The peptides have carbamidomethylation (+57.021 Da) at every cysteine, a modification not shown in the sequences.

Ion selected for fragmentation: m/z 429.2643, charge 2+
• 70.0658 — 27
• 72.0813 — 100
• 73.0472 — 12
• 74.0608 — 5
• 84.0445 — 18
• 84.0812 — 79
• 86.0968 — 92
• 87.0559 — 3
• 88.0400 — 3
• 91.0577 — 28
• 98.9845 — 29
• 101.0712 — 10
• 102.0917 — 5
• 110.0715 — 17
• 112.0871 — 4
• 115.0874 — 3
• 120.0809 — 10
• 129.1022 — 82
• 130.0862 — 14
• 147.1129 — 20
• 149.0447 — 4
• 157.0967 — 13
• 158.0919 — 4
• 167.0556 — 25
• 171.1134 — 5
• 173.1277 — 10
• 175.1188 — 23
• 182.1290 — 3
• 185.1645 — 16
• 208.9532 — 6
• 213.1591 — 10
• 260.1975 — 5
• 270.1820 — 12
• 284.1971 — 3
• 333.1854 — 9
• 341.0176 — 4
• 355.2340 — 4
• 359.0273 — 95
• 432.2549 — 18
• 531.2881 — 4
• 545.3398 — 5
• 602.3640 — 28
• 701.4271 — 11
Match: GVVGLVASR (0.99)
Elemental formula: C37H68N12O11 | Monoisotopic mass: 856.5131 Da | Backbone bonds with an ion: 6 of 8 | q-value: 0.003 | Precursor neutral mass: 856.514 Da
Fragment matches: 72.0813 [imm. V]; 86.0968 [imm. L/I]; 112.0871 [imm. R-NH3]; 129.1022 [a2]; 157.0967 [b2]; 158.0919 [y1-NH3]; 171.1134 [int(GL)]; 175.1188 [y1]; 185.1645 [int(LV-CO)]; 213.1591 [int(LV)]; 270.1820 [int(VGL)]; 284.1971 [int(LVA)]; 333.1854 [y3]; 432.2549 [y4]; 545.3398 [y5]; 602.3640 [y6]; 701.4271 [y7]

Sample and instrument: Source organism: Hyphomicrobium sp. MC8b. Conditions of this sample: strain: MC8b; material: cells; medium: mineral minimal medium; time: exponential phase; genome: PRJEB40967. The protease here was trypsin. The mass spectrometer was Q Exactive HF.